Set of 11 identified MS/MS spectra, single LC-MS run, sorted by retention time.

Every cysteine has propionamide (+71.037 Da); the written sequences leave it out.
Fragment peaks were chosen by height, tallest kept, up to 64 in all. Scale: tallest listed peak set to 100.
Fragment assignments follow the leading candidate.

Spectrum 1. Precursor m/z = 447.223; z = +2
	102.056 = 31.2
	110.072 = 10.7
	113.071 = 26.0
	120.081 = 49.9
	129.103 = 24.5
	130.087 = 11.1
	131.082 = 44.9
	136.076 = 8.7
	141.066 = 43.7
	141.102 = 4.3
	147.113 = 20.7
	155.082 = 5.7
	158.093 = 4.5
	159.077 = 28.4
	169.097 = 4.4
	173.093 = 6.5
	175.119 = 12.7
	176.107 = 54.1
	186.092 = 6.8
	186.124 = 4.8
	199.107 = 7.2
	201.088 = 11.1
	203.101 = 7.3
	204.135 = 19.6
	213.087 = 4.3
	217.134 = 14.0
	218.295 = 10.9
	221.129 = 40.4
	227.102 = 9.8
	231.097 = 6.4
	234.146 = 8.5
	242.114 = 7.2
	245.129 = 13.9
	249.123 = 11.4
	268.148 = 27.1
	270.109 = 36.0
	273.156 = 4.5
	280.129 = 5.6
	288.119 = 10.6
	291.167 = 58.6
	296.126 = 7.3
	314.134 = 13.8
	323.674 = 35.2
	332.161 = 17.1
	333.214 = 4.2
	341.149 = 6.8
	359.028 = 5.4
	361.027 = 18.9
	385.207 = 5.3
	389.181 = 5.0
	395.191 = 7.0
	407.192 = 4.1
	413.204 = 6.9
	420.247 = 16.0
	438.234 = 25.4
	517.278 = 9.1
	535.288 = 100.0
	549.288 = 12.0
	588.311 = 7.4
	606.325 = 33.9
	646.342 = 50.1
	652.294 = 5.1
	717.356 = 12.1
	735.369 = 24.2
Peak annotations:
y1+	147.113
y2+	204.135
y3+	291.167
y4+	438.234
y5+	535.288
y5++	268.148
y6+	606.325
y7+	735.369
b2+	159.077
b3+	288.119
y1-H2O+	129.103
y1-NH3+	130.087
y2-H2O+	186.124
y3-H2O+	273.156
y5-H2O+	517.278
y6-H2O+	588.311
y7-H2O+	717.356
b2-H2O+	141.066
b3-H2O+	270.109
b4-H2O+	341.149
a2+	131.082
internal-AP-CO	141.102
internal-AP	169.097
internal-EA-CO	173.093
internal-EA	201.088
internal-TE-CO	203.101
internal-TE-H2O	213.087
internal-PF-CO	217.134
internal-TE	231.097
internal-PF	245.129
internal-PFS	332.161
internal-PFSG	389.181
immonium E	102.056
immonium F	120.081
Potential peptides: {"GTEAPFSGK": "high"}
Molecular formula: C39H60N10O14
Calculated monoisotopic mass: 892.4290 Da
Precursor neutral mass: 892.431 Da

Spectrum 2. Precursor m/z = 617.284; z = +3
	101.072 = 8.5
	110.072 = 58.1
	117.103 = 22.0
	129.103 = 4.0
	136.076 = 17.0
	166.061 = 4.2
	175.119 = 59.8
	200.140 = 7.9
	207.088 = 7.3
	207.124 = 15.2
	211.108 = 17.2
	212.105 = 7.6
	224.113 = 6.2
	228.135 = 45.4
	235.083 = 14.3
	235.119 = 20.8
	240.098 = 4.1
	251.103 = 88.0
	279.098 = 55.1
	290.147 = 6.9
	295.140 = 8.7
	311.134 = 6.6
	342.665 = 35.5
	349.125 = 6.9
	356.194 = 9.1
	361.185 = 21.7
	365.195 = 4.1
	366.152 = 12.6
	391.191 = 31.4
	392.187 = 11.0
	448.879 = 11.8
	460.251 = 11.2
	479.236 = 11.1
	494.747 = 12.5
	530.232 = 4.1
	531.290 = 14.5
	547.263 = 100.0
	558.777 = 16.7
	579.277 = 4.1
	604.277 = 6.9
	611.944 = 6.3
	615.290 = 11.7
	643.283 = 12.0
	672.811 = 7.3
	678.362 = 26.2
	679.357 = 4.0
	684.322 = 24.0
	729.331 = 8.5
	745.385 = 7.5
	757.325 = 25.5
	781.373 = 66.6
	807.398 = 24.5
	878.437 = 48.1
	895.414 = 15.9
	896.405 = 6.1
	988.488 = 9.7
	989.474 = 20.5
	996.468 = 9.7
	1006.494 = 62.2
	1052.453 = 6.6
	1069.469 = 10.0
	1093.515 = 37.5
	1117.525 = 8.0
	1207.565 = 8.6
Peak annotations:
y1+	175.119
y2+	290.147
y3+	361.185
y4+	547.263
y5+	684.322
y5++	342.665
y6+	781.373
y6++	391.191
y7+	895.414
y8+	996.468
y9+	1093.515
y10+	1207.565
y10++	604.277
y11++	672.811
b2+	279.098
b3+	392.187
b5+	643.283
b6+	757.325
b9+	1069.469
y4-NH3+	530.232
b9-NH3+	1052.453
a2+	251.103
a5+	615.290
a6+	729.331
internal-PH-CO	207.124
internal-NP	212.105
internal-PH	235.119
internal-LNH	365.195
internal-NHN	366.152
internal-LNHN	479.236
immonium H	110.072
immonium Y	136.076
Potential peptides: {"DYLNHNPTNPHWADR": "high"}
Molecular formula: C81H112N26O25
Calculated monoisotopic mass: 1848.8292 Da
Precursor neutral mass: 1848.830 Da
Likely co-fragmented peptide: VQQAEFAAVDR [z=2] - b2+ 228.135, b3+ 356.194, y4+ 460.251, y5+ 531.290, y6+ 678.362, y7+ 807.398, y8+ 878.437, y9+ 1006.494

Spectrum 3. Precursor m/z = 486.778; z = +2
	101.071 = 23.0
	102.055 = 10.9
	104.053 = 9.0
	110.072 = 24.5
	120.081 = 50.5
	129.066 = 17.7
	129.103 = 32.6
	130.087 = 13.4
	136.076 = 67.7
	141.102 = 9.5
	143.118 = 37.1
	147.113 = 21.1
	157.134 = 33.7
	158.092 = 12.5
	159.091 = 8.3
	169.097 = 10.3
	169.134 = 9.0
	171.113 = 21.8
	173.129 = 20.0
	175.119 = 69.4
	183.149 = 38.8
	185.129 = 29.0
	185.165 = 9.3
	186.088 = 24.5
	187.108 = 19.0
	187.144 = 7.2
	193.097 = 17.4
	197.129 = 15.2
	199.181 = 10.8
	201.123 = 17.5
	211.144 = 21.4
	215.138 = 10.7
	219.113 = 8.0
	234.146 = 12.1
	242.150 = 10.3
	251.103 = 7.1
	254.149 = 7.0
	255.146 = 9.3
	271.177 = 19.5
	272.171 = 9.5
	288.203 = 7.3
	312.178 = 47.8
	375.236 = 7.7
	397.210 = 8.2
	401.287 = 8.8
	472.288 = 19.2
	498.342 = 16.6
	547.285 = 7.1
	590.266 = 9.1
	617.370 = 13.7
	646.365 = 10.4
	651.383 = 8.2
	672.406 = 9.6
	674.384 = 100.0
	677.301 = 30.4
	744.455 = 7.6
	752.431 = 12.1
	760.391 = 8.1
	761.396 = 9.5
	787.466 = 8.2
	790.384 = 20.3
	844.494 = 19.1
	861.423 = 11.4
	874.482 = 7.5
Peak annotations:
y1+	175.119
y2+	288.203
y3+	401.287
y5+	617.370
y6+	674.384
y7+	787.466
y8+	844.494
b2+	129.066
b3+	186.088
y2-NH3+	271.177
a2+	101.071
a3+	158.092
internal-AGL	242.150
immonium E	102.055
Potential peptides: {"GAGLGSELLR": "high"}
Molecular formula: C41H73N13O14
Calculated monoisotopic mass: 971.5400 Da
Precursor neutral mass: 971.541 Da

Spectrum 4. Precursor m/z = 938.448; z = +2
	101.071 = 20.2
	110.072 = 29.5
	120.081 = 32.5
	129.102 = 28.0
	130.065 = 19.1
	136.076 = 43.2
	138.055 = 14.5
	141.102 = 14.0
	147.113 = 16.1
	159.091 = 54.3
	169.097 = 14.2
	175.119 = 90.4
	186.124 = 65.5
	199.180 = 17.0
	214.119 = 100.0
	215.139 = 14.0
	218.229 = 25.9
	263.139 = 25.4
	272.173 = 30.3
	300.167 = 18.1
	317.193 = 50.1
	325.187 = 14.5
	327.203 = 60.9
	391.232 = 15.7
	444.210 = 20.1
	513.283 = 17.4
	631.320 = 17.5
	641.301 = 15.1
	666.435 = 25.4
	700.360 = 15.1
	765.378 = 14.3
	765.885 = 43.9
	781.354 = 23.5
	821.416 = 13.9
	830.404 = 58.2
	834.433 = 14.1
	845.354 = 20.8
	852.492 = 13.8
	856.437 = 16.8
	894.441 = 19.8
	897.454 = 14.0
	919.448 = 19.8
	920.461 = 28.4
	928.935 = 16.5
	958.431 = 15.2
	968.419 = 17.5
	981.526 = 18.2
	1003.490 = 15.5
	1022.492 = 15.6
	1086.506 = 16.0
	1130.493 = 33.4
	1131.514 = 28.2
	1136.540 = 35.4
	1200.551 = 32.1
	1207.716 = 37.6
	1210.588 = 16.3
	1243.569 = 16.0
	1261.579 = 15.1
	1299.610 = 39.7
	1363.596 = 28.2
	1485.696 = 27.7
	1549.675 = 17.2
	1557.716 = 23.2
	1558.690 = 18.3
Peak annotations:
y1+	175.119
y5+	641.301
y7+	845.354
y8+	958.431
y9+	1086.506
y10+	1200.551
y11+	1363.596
y12+	1549.675
b2+	214.119
b3+	327.203
b4+	513.283
y7-CH4SO+	781.354
y8-CH4SO+	894.441
y10-CH4SO+	1136.540
y11-CH4SO+	1299.610
y12-CH4SO+	1485.696
a2+	186.124
immonium Q	101.071
immonium H	110.072
immonium Y	136.076
immonium W	159.091
Potential peptides: {"NVLWYNQLGM[Oxidation]HDVDR": "high"}
Molecular formula: C82H122N24O25S
Calculated monoisotopic mass: 1874.8734 Da
Precursor neutral mass: 1874.881 Da

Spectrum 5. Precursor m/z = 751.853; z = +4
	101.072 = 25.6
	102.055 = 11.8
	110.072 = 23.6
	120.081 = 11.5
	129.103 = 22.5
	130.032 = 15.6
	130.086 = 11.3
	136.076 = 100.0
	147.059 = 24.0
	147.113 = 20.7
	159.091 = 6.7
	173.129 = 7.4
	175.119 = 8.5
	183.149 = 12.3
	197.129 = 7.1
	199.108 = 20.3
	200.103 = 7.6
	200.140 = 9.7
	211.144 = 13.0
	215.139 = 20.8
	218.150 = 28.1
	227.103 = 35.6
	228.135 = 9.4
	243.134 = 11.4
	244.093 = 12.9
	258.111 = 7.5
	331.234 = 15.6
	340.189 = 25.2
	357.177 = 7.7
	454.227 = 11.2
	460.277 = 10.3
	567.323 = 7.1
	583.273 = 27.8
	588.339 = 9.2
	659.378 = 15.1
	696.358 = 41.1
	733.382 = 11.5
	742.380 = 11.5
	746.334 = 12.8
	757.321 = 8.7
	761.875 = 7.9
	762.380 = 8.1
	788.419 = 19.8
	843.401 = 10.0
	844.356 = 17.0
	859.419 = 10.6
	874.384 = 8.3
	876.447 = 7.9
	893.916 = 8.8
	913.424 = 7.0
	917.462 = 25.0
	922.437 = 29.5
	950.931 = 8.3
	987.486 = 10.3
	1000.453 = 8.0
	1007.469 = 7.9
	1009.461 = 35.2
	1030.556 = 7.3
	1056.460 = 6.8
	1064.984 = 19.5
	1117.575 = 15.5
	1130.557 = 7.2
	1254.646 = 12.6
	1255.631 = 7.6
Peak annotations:
y1+	147.113
y2+	218.150
y3+	331.234
y4+	460.277
y5+	588.339
y6+	659.378
y7+	788.419
y8+	917.462
y9+	1030.556
y10+	1117.575
y11+	1254.646
y13++	761.875
y14++	843.401
y15++	893.916
y16++	922.437
y17++	1009.461
b2+	211.144
b3+	340.189
b5+	567.323
b6+	696.358
b7+	859.419
b8+	987.486
y1-H2O+	129.103
y1-NH3+	130.086
y2-H2O+	200.140
y16-H2O++	913.424
y17-H2O++	1000.453
y18-NH3++	1064.984
a2+	183.149
internal-PE-CO	199.108
internal-AQ	200.103
internal-EL-CO	215.139
internal-PE	227.103
internal-LN	228.135
internal-EL	243.134
internal-NE	244.093
internal-QE	258.111
internal-ELN	357.177
internal-PELNE	583.273
internal-PELNEY	746.334
immonium Q	101.072
immonium E	102.055
immonium H	110.072
immonium Y	136.076
y13++ isotope	762.380
Potential peptides: {"IPELNEYQCGTYHMHSLEEAQEIAK": "high"}
Molecular formula: C130H198N34O44S2
Calculated monoisotopic mass: 3003.3743 Da
Precursor neutral mass: 3003.383 Da

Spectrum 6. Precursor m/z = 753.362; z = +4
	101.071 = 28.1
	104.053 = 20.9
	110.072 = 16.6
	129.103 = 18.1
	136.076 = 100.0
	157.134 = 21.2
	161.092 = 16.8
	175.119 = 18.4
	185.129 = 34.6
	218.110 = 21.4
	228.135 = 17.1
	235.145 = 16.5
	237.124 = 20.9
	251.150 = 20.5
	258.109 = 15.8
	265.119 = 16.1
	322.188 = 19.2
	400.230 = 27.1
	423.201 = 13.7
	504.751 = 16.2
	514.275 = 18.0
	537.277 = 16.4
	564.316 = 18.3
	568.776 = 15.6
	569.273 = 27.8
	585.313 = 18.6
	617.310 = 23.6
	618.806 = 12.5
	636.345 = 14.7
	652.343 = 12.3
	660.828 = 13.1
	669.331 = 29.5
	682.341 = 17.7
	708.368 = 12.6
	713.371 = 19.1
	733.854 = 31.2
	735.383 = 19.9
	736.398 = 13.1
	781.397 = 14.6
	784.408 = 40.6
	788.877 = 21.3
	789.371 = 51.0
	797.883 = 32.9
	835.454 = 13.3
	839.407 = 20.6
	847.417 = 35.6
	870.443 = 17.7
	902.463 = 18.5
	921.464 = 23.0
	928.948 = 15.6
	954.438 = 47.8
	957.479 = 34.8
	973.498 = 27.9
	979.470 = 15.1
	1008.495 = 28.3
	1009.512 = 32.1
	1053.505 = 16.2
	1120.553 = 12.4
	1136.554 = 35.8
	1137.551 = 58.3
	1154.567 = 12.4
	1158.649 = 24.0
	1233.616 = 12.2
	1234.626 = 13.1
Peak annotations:
y1+	175.119
y3+	400.230
y4+	514.275
y5+	585.313
y6+	713.371
y7+	784.408
y8+	921.464
y9+	1008.495
y9++	504.751
y10+	1137.551
y10++	569.273
y11++	618.806
y12++	669.331
y13++	733.854
y14++	797.883
y15++	847.417
y16++	928.948
y17++	979.470
b2+	251.150
b3+	322.188
b5+	564.316
b7+	708.368
b8+	839.407
b9+	954.438
b10+	1053.505
y14-H2O++	788.877
y14-NH3++	789.371
b11-H2O+	1136.554
b11-H2O++	568.776
internal-AL-CO	157.134
internal-AL	185.129
internal-VQ	228.135
internal-TY-CO	237.124
internal-QE	258.109
internal-TY	265.119
immonium Q	101.071
immonium M	104.053
immonium H	110.072
immonium Y	136.076
Potential peptides: {"LHALESGMDVTYVQETVESHAQANPQR": "high"}
Molecular formula: C127H200N38O45S
Calculated monoisotopic mass: 3009.4250 Da
Precursor neutral mass: 3009.419 Da

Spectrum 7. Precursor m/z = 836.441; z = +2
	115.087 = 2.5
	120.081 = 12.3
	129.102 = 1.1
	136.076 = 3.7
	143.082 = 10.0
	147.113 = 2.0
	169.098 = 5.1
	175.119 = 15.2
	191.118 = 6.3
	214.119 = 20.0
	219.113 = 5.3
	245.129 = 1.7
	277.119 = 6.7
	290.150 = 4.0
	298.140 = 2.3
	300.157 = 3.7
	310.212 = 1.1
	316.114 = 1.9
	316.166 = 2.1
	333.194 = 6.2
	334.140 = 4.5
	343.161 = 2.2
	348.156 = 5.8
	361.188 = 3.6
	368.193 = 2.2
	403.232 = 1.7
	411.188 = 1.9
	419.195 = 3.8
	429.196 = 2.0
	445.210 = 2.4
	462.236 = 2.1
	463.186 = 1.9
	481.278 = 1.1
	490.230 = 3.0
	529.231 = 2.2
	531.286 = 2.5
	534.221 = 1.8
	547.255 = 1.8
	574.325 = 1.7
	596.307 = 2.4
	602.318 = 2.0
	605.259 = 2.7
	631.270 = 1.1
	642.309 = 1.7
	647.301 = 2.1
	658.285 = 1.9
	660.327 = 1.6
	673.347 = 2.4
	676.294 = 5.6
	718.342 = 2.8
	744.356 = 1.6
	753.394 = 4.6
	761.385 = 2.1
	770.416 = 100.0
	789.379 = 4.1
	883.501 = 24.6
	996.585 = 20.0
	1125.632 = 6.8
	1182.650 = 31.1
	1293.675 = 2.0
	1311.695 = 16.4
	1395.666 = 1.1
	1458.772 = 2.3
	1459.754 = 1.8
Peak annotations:
y1+	175.119
y2+	290.150
y3+	403.232
y4+	531.286
y7+	770.416
y8+	883.501
y9+	996.585
y10+	1125.632
y11+	1182.650
y12+	1311.695
y13+	1458.772
b2+	143.082
b3+	214.119
b4+	361.188
b5+	490.230
b6+	547.255
b7+	676.294
b8+	789.379
y7-NH3+	753.394
y12-H2O+	1293.675
b7-H2O+	658.285
a2+	115.087
a4+	333.194
a5+	462.236
a8+	761.385
internal-PA	169.098
internal-AF-CO	191.118
internal-AF	219.113
internal-FE	277.119
internal-GEL	300.157
internal-EGE	316.114
internal-FEG	334.140
internal-AFE	348.156
internal-PAAQ	368.193
internal-AAFE	419.195
internal-EGEL	429.196
internal-FEGE	463.186
internal-PAAQI	481.278
internal-PAAQID	596.307
immonium F	120.081
Potential peptides: {"AAAFEGELIPAAQIDR": "high"}
Molecular formula: C74H118N20O24
Calculated monoisotopic mass: 1670.8628 Da
Precursor neutral mass: 1670.867 Da

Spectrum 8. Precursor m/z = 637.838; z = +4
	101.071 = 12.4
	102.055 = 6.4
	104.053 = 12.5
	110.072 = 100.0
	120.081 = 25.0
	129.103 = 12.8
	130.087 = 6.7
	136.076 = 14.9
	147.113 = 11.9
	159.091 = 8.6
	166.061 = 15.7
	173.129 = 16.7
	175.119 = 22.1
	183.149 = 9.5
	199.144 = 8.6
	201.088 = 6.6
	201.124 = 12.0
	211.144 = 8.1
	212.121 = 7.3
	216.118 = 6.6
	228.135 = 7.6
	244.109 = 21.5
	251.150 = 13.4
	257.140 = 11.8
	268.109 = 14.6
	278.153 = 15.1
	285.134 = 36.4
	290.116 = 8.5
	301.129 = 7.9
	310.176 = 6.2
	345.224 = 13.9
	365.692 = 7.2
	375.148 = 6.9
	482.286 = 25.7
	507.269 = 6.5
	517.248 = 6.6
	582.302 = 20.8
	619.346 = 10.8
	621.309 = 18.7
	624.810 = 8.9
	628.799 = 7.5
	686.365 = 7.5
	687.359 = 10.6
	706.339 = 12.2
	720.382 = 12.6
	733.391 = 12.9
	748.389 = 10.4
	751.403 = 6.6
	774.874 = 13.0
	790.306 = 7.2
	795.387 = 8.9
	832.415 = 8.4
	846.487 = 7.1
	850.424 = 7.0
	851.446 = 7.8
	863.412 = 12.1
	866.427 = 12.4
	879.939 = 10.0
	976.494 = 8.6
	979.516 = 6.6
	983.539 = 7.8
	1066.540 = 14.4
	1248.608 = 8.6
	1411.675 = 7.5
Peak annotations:
y1+	147.113
y2+	278.153
y7+	733.391
y8+	846.487
y9+	983.539
y13++	686.365
b2+	251.150
b4+	507.269
b5+	621.309
b6+	720.382
y1-H2O+	129.103
y1-NH3+	130.087
b14-NH3++	774.874
immonium Q	101.071
immonium E	102.055
immonium M	104.053
immonium H	110.072
Potential peptides: {"LHQQNVQSIETSSLHLGLLGDMK": "fairly high"}
Molecular formula: C109H182N32O36S
Calculated monoisotopic mass: 2547.3115 Da
Precursor neutral mass: 2547.323 Da

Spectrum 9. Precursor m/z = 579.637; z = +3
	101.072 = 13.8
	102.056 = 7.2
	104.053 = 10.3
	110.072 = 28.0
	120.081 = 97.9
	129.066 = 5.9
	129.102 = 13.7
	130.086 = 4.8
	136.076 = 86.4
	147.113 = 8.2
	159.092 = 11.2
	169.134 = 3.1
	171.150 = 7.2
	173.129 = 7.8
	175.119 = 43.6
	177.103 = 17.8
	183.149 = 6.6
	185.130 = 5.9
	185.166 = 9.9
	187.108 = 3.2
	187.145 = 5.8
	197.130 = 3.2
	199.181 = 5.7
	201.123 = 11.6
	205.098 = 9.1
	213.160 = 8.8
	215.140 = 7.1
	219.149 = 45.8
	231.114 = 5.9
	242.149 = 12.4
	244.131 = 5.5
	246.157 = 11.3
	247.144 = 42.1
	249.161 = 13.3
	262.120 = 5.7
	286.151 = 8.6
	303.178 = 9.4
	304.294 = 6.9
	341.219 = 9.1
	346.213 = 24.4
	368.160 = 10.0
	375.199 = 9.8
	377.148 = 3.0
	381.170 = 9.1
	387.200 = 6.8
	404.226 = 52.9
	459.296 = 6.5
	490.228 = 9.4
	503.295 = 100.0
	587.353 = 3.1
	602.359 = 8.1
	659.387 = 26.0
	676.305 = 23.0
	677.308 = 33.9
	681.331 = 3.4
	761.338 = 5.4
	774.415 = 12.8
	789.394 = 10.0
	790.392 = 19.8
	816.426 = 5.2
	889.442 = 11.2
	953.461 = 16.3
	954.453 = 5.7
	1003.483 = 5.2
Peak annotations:
y1+	175.119
y2+	303.178
y3+	404.226
y4+	503.295
y5+	602.359
y6+	659.387
y7+	774.415
y8+	889.442
y9+	1003.483
b2+	247.144
b3+	346.213
b4+	459.296
b5+	587.353
y2-NH3+	286.151
y3-NH3+	387.200
a2+	219.149
internal-VT-CO	173.129
internal-VL-CO	185.166
internal-VT	201.123
internal-VL	213.160
internal-LQ	242.149
internal-FN	262.120
internal-VLQ	341.219
internal-FND	377.148
immonium Q	101.072
immonium F	120.081
Potential peptides: {"FVVLQFNDDGVVTQR": "high"}
Molecular formula: C78H121N21O24
Calculated monoisotopic mass: 1735.8893 Da
Precursor neutral mass: 1735.889 Da
Likely co-fragmented peptide: GFYLWDEAR [z=2] - b2+ 205.098, y2+ 246.157, b3+ 368.160, y3+ 375.199, y4+ 490.228, y5+ 676.305, y6+ 789.394

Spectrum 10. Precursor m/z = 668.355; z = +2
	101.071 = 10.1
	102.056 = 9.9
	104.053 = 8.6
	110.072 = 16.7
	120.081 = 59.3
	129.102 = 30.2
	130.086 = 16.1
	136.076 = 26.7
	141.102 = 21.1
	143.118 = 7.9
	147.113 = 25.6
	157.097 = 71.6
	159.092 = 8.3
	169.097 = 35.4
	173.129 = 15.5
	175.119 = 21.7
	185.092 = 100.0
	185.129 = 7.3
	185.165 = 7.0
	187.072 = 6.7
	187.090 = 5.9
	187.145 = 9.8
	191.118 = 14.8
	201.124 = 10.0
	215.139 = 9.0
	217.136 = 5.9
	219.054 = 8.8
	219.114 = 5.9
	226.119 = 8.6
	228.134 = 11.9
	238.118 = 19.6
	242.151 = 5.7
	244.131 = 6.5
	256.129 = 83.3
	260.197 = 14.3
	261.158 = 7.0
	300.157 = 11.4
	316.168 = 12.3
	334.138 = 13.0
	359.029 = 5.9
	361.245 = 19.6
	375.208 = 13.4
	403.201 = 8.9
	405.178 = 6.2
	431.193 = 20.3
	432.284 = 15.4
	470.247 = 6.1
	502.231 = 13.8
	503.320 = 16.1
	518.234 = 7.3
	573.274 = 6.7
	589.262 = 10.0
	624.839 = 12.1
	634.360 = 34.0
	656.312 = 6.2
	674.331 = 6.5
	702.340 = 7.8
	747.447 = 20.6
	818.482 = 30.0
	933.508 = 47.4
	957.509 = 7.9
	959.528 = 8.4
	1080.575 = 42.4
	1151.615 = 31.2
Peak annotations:
y1+	147.113
y2+	260.197
y3+	361.245
y4+	432.284
y5+	503.320
y6+	634.360
y7+	747.447
y8+	818.482
y9+	933.508
y10+	1080.575
y11+	1151.615
y12++	624.839
b2+	185.092
b3+	256.129
b4+	403.201
b6+	589.262
b7+	702.340
y1-H2O+	129.102
y1-NH3+	130.086
b3-H2O+	238.118
a2+	157.097
a3+	228.134
internal-PA-CO	141.102
internal-PA	169.097
internal-AI	185.129
internal-DA	187.072
internal-TL-CO	187.145
internal-AF-CO	191.118
internal-TL	215.139
internal-AF	219.114
internal-AAT-H2O	226.119
internal-AAT	244.131
internal-DAI	300.157
internal-PAF	316.168
internal-AFD	334.138
internal-AFDA	405.178
internal-PAFD	431.193
internal-PAFDA	502.231
immonium M	104.053
immonium F	120.081
Potential peptides: {"SPAFDAIMAATLK": "high"}
Molecular formula: C60H98N14O18S
Calculated monoisotopic mass: 1334.6904 Da
Precursor neutral mass: 1334.695 Da

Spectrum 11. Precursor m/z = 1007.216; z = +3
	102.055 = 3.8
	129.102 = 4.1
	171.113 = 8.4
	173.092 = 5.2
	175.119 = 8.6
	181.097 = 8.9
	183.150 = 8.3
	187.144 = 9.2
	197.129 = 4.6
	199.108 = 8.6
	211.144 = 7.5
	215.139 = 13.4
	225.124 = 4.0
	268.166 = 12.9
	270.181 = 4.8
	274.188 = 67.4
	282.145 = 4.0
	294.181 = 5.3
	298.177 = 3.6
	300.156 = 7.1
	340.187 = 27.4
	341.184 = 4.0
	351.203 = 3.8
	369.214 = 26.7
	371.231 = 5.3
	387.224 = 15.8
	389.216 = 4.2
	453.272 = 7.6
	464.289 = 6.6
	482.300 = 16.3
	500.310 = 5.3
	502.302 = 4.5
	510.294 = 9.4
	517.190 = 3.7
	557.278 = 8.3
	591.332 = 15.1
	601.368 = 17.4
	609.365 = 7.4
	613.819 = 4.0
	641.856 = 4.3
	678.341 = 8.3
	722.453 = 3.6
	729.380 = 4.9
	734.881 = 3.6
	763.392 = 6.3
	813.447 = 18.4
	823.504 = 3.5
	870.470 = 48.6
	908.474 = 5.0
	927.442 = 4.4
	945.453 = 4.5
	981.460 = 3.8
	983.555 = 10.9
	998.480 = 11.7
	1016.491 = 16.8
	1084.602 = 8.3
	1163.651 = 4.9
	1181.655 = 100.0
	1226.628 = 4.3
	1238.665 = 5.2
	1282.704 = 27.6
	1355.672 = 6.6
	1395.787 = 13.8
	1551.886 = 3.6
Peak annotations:
y1+	175.119
y2+	274.188
y3+	389.216
y4+	502.302
y5+	601.368
y7+	813.447
y8+	870.470
y9+	983.555
y10+	1084.602
y11+	1181.655
y11++	591.332
y12+	1282.704
y12++	641.856
y13+	1395.787
y15+	1551.886
b2+	173.092
b4+	387.224
b5+	500.310
b7+	729.380
b9+	945.453
b10+	1016.491
b12+	1226.628
b13+	1355.672
y11-H2O+	1163.651
b3-H2O+	268.166
b4-H2O+	369.214
b5-H2O+	482.300
b9-H2O+	927.442
b10-H2O+	998.480
internal-LG	171.113
internal-TP-H2O	181.097
internal-PI-CO	183.150
internal-TL-CO	187.144
internal-TL-H2O	197.129
internal-TP	199.108
internal-PI	211.144
internal-TL	215.139
internal-LGV	270.181
internal-ELG-H2O	282.145
internal-ELG	300.156
internal-PIE	340.187
internal-GVLT	371.231
internal-PIEL	453.272
internal-PIELG	510.294
internal-PIELGV	609.365
immonium E	102.055
Potential peptides: {"ATLTINDSEAPIELGVLTPTLGPDVLDVR": "high"}
Molecular formula: C133H223N33O46
Calculated monoisotopic mass: 3018.6125 Da
Precursor neutral mass: 3018.626 Da

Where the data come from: Enzyme: trypsin. The mass spectrometer used for acquisition was Q Exactive.